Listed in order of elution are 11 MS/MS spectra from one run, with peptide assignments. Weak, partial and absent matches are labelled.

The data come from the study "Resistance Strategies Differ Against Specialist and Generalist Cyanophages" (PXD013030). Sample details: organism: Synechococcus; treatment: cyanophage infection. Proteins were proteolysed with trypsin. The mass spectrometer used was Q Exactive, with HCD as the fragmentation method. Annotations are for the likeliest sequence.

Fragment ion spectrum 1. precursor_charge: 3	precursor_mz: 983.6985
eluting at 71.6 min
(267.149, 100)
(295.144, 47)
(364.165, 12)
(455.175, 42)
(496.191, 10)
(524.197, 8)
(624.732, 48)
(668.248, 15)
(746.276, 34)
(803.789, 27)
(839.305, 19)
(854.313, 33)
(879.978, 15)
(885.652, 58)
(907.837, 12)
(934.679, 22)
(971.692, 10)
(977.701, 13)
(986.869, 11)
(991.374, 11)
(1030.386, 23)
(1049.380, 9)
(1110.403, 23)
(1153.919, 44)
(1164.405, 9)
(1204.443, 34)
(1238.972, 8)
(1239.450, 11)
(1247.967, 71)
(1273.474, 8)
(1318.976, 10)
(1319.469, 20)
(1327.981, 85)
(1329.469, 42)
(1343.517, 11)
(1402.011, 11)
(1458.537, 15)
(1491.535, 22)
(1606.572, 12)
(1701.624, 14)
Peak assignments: 364.17 -> y3 +GC(cam)K, 524.20 -> y4 +C(cam), 668.25 -> y6 +GS, 854.31 -> y8 +GE, 991.37 -> y9 +H, 496.19 -> y9++, 624.73 -> y11++ +PC(cam), 1491.54 -> y13 +NE, 746.28 -> y13++, 1606.57 -> y14 +N(deam), 803.79 -> y14++, 839.31 -> y15++ +A, 907.84 -> y16++ +H, 986.87 -> y18++ +TG, 1030.39 -> y19++ +S, 1110.40 -> y20++ +C(cam), 1153.92 -> y21++ +S, 1204.44 -> y22++ +T, 1247.97 -> y23++ +S, 1327.98 -> y24++ +C(cam), 885.65 -> y24+++, 934.68 -> y25+++ +F, 295.14 -> b2 +FF, 455.18 -> b3 +C(cam), 1343.52 -> b12, 1458.54 -> b13 +N(deam), 1701.62 -> b15 +NE, 1239.45 -> y23-NH3++, 1318.98 -> y24-H2O++, 1319.47 -> y24-NH3++, 267.15 -> a2, 977.70 -> precursor-H2O+++
Leading candidate: FFC(cam)STSC(cam)STGHAN(deam)NEPC(cam)HGEGSC(cam)GC(cam)K (very strong, 99%)
PTMs: carbamidomethylation on C3, carbamidomethylation on C7, deamidation on N13, carbamidomethylation on C17, carbamidomethylation on C23 and carbamidomethylation on C25 | Chemical formula: C115H169N37O45S5 | Residues whose order the peaks leave open: T9-G10, N14-E15, P16-C17, G19-E20, G21-S22, G24-K26

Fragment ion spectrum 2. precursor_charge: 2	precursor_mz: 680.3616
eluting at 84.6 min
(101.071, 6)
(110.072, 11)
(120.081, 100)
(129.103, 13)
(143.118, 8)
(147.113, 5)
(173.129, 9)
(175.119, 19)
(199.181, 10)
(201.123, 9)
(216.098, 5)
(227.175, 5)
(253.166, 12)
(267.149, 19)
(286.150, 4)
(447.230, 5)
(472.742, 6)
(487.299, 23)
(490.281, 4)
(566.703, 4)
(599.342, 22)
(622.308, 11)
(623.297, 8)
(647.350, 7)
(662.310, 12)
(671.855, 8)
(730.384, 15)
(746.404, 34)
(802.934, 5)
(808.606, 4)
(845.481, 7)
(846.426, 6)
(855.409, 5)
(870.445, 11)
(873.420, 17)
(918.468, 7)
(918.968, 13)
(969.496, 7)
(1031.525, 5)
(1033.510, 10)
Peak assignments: 175.12 -> y1 +R, 487.30 -> y4 +AIQ, 870.45 -> y8, 1033.51 -> y9 +Y, 490.28 -> b3 +(cam)-LRY, 873.42 -> b7, 286.15 -> y2-NH3, 855.41 -> b7-H2O, 143.12 -> a1, 671.86 -> precursor-NH3++, 101.07 -> Q immonium
Leading candidate: (cam)-LRYPGNDAIQR (very weak, 35%)

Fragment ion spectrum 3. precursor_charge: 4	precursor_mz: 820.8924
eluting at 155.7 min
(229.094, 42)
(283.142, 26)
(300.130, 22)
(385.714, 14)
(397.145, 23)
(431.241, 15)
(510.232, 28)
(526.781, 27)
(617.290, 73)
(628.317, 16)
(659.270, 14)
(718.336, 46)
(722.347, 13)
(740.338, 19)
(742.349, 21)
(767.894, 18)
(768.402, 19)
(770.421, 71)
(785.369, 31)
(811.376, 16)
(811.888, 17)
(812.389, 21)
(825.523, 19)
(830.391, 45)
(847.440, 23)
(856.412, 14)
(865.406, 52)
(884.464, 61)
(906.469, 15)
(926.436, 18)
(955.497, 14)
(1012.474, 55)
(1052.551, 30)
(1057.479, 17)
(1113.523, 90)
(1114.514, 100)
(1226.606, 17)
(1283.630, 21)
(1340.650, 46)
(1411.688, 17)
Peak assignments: 431.24 -> y3 +HFK, 770.42 -> y6 +PEI, 385.71 -> y6++, 884.46 -> y7 +N, 955.50 -> y8 +A, 1052.55 -> y9 +P, 526.78 -> y9++, 830.39 -> b8, 785.37 -> b14++, 926.44 -> b17++ +PGQ, 1057.48 -> b19++ +FD, 1114.51 -> b20++ +N, 283.14 -> internal PGQ
Leading candidate: AKEIADSDPGKYFM(ox)PGQFDNPANPEIHFK isolated at M+1 (weak, 50%) or AKEIADSDP(ox)GKYFMPGQFDNPANPEIHFK isolated at M+1 (very weak, 25%) or AKEIADSDPGKYFM(ox)PGQFDN(deam)PANPEIHFK (very weak, 10%)

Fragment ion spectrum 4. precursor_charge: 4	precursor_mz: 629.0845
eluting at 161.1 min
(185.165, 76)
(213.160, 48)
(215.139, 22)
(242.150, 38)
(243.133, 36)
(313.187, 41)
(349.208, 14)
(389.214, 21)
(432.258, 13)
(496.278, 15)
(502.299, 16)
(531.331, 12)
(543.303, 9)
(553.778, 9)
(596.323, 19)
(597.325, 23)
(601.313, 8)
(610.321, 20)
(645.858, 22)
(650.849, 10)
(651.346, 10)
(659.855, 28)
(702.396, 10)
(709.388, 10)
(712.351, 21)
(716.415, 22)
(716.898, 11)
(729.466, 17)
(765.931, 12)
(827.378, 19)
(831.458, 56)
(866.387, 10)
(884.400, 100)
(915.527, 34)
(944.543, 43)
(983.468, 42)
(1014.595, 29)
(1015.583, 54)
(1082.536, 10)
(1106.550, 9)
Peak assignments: 349.21 -> y3 +TTK, 496.28 -> y4 +F, 597.33 -> y5 +T, 712.35 -> y6 +D, 827.38 -> y7 +D, 884.40 -> y8 +G, 983.47 -> y9 +V, 1082.54 -> y10 +V, 213.16 -> b2 +LV, 659.86 -> b11++, 765.93 -> b13++ +LV, 866.39 -> y8-H2O, 543.30 -> b9-NH3++, 650.85 -> b11-H2O++, 651.35 -> b11-NH3++, 185.17 -> a2, 215.14 -> internal TL
Leading candidate: LVLSDFNK(cam)KDTLVVGDDTFTTK (very weak, 15%) or LVLSDFNKK(cam)DTLVVGDDTFTTK (very weak, 15%)
Positional isomers that this scan does not fully resolve.

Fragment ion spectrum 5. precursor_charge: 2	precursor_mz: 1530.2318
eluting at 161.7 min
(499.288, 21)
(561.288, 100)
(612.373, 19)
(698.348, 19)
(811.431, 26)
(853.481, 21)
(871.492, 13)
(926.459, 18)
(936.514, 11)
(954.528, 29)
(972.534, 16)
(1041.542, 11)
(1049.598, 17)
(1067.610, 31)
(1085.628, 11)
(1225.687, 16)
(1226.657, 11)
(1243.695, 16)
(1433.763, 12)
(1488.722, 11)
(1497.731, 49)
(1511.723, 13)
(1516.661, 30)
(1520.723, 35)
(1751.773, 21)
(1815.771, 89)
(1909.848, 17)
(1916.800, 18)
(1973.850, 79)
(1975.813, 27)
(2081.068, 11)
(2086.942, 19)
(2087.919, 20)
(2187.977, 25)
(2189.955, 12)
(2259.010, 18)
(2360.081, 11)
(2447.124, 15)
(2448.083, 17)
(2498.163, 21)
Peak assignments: 561.29 -> y5, 698.35 -> y6 +H, 811.43 -> y7 +L, 926.46 -> y8 +D, 1516.66 -> y13, 1815.77 -> y16 +PSD, 1916.80 -> y17 +T, 1973.85 -> y18 +G, 2086.94 -> y19 +L, 2187.98 -> y20 +T, 2259.01 -> y21 +A, 2360.08 -> y22 +T, 499.29 -> b5, 612.37 -> b6 +L, 871.49 -> b9 +STA, 972.53 -> b10 +T, 1085.63 -> b11 +L, 1243.70 -> b13 +GT, 2498.16 -> b24, 1751.77 -> y16-CH4SO, 1909.85 -> y18-CH4SO, 853.48 -> b9-H2O, 954.53 -> b10-H2O, 1067.61 -> b11-H2O, 1225.69 -> b13-H2O, 1226.66 -> b13-NH3, 1497.73 -> precursor-CH4SO++, 1520.72 -> precursor-H2O++
Leading candidate: GLTQVLSTATLGTPSDAQEM(ox)DDLHPSTEK isolated at M+1 (very strong, 99%)
PTMs: oxidation on M20 | Chemical formula: C127H208N34O51S | Residues whose order the peaks leave open: G1-V5, P14-D16, A17-D21, P25-K29

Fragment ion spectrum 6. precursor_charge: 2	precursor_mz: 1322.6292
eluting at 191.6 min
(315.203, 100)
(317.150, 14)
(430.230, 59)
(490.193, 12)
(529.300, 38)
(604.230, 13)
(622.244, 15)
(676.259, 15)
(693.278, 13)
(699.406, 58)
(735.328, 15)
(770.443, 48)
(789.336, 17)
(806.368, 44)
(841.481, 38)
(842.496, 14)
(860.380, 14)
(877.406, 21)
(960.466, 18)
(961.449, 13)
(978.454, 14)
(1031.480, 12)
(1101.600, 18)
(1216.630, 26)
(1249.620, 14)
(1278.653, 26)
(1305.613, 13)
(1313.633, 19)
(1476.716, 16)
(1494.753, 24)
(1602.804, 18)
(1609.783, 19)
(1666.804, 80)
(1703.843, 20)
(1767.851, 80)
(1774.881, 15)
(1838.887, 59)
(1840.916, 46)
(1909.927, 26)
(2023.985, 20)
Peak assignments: 315.20 -> y3 +PAK, 430.23 -> y4 +D, 529.30 -> y5 +V, 699.41 -> y7 +GI, 770.44 -> y8 +A, 841.48 -> y9 +A, 1494.75 -> y14, 1609.78 -> y15 +D, 1666.80 -> y16 +G, 1767.85 -> y17 +T, 1838.89 -> y18 +A, 1909.93 -> y19 +A, 2023.99 -> y20 +N, 735.33 -> b7, 806.37 -> b8 +A, 877.41 -> b9 +A, 978.45 -> b10 +T, 789.34 -> b8-NH3, 860.38 -> b9-NH3, 1313.63 -> precursor-H2O++
Leading candidate: AISEGYNAATGDYVDM(diox)LAAGIVDPAK (strong, 85%)
PTMs: dioxidation on M16 | Chemical formula: C114H178N28O42S | Residues whose order the peaks leave open: A1-Y6, Y13-L17, G20-I21, P24-K26

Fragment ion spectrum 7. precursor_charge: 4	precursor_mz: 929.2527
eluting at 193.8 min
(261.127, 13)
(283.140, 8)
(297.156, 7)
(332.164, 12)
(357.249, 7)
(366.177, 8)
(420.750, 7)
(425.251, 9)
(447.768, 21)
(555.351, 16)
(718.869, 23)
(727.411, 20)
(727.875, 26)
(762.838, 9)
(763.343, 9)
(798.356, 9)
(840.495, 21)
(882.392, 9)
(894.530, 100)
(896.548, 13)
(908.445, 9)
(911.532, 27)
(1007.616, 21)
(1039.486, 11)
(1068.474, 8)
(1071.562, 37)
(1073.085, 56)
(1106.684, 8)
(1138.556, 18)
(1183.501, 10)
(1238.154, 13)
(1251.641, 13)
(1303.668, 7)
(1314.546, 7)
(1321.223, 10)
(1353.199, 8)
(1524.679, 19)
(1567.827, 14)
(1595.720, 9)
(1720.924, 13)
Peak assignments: 357.25 -> y3 +PLK, 555.35 -> y5 +PT, 894.53 -> y8 +PIE, 447.77 -> y8++, 1007.62 -> y9 +I, 1106.68 -> y10 +V, 1720.92 -> y16, 1073.09 -> y20++, 1321.22 -> y25++, 727.41 -> b7, 840.50 -> b8 +I, 420.75 -> b8++, 911.53 -> b9 +A, 1071.56 -> b10 +C(cam), 727.88 -> b14++, 1567.83 -> b15 +L, 1303.67 -> b25++, 1353.20 -> b26++ +V, 718.87 -> b14-H2O++, 283.14 -> internal PAN, 297.16 -> internal PAQ, 425.25 -> internal PAQK
Leading candidate: RTGLDALIAC(cam)PANTLPAQKPEAEGMVIPIEPTPLK isolated at M+2 (strong, 90%)
PTMs: carbamidomethylation on C10 | Chemical formula: C164H275N43O50S2 | Residues whose order the peaks leave open: R1-L7, P11-T14, P16-K19, P20-M25, P28-E30, P31-T32, P33-K35

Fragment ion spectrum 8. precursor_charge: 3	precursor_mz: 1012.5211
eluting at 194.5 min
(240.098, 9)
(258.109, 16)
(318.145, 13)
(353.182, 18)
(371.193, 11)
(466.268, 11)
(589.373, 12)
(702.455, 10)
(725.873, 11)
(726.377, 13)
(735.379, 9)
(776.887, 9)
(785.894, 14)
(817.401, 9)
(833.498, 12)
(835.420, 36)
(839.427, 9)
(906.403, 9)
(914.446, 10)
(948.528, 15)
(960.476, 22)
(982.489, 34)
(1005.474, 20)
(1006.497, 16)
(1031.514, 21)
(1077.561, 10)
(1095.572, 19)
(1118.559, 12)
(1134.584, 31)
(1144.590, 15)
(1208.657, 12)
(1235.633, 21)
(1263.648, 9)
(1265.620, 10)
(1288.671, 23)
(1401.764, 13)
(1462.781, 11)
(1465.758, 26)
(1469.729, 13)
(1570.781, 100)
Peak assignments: 1288.67 -> y12, 1401.76 -> y13 +I, 906.40 -> b8, 1005.47 -> b9 +V, 1118.56 -> b10 +L
Leading candidate: KAM(ox)LEDMAVLTN(deam)GQLITEDAGLKLENAK isolated at M+2 (weak, 55%)

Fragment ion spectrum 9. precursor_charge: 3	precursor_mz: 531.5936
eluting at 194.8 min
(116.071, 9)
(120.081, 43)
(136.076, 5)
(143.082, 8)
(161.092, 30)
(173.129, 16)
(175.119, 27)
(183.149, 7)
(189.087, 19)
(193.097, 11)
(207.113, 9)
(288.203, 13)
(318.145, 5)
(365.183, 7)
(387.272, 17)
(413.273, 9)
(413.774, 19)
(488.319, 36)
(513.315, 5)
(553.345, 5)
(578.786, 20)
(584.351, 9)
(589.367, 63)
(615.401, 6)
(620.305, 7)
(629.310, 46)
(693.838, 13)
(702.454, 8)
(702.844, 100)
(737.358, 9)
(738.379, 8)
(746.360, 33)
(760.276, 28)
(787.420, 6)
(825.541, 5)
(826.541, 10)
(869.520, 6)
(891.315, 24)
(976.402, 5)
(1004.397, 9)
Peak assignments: 175.12 -> y1 +R, 288.20 -> y2 +L, 387.27 -> y3 +V, 488.32 -> y4 +T, 589.37 -> y5 +T, 702.45 -> y6 +L, 578.79 -> y10++, 629.31 -> y11++ +T, 702.84 -> y12++ +F, 746.36 -> y13++ +S, 189.09 -> b2 +TS, 760.28 -> b7, 891.32 -> b8 +M, 1004.40 -> b9 +L, 620.31 -> y11-H2O++, 693.84 -> y12-H2O++, 737.36 -> y13-H2O++, 318.15 -> b3-H2O, 161.09 -> a2, 976.40 -> a9, 120.08 -> F immonium
Leading candidate: TSFTGEDMLTTVLR and a sodium ion in place of a proton (+21.982 Da), position not fixed by the fragments (strong, 90%)

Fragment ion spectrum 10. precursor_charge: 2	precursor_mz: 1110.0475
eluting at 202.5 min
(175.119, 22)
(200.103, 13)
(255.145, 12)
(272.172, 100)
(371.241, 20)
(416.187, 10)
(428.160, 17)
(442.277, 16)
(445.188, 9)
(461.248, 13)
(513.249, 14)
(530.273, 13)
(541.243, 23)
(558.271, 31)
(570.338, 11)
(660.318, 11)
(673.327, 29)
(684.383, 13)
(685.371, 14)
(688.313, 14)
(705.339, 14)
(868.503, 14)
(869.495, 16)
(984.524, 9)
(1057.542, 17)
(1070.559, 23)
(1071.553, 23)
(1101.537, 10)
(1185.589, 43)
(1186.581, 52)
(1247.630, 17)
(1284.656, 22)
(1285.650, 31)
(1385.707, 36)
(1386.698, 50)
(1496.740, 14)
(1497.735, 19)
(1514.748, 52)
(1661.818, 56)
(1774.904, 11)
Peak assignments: 175.12 -> y1 +R, 272.17 -> y2 +P, 371.24 -> y3 +V, 442.28 -> y4 +A, 570.34 -> y5 +Q, 685.37 -> y6 +N(deam), 869.50 -> y8 +AL, 984.52 -> y9 +D, 1071.55 -> y10 +S, 1186.58 -> y11 +D, 1285.65 -> y12 +V, 1386.70 -> y13 +T, 1514.75 -> y14 +Q, 1661.82 -> y15 +F, 1774.90 -> y16 +L, 200.10 -> b3 +AAG, 445.19 -> b5 +MN, 558.27 -> b6 +L, 705.34 -> b7 +F, 255.15 -> y2-NH3, 1496.74 -> y14-H2O, 1497.74 -> y14-NH3, 428.16 -> b5-NH3, 541.24 -> b6-NH3, 688.31 -> b7-NH3, 530.27 -> a6, 1101.54 -> precursor-NH3++
Leading candidate: AAGMNLFQTVDSDALN(deam)QAVPR (weak, 50%) or AAGMNLFQ(deam)TVDSDALNQAVPR (weak, 45%)
Positional isomers that this scan does not fully resolve.

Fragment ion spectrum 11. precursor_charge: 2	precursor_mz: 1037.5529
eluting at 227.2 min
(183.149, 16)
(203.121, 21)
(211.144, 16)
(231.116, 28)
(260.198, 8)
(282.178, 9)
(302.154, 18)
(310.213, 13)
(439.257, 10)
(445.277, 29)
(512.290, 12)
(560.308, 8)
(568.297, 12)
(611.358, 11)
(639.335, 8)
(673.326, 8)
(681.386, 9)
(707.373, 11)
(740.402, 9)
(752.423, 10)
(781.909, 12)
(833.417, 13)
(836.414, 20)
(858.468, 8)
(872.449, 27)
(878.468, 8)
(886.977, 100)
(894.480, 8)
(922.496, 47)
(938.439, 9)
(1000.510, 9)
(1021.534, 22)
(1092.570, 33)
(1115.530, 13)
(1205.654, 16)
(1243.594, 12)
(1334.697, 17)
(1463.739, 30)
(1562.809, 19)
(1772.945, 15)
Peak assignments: 260.20 -> y2 +IK, 445.28 -> y4 +GQ, 560.31 -> y5 +D, 707.37 -> y6 +F, 836.41 -> y7 +E, 1021.53 -> y8 +K(cam), 1092.57 -> y9 +A, 1205.65 -> y10 +I, 1334.70 -> y11 +E, 1463.74 -> y12 +E, 1562.81 -> y13 +V, 781.91 -> y13++, 1772.95 -> y15 +PI, 886.98 -> y15++, 922.50 -> y16++ +A, 231.12 -> b2 +MV, 302.15 -> b3 +A, 512.29 -> b5 +PI, 611.36 -> b6 +V, 740.40 -> b7 +E, 878.47 -> y15-NH3++, 203.12 -> a2, 183.15 -> internal PI-CO, 211.14 -> internal PI, 310.21 -> internal PIV, 439.26 -> internal PIVE, 568.30 -> internal PIVEE, 681.39 -> internal PIVEEI
Leading candidate: MVAPIVEEIAK(cam)EFDGQIK (moderate, 75%)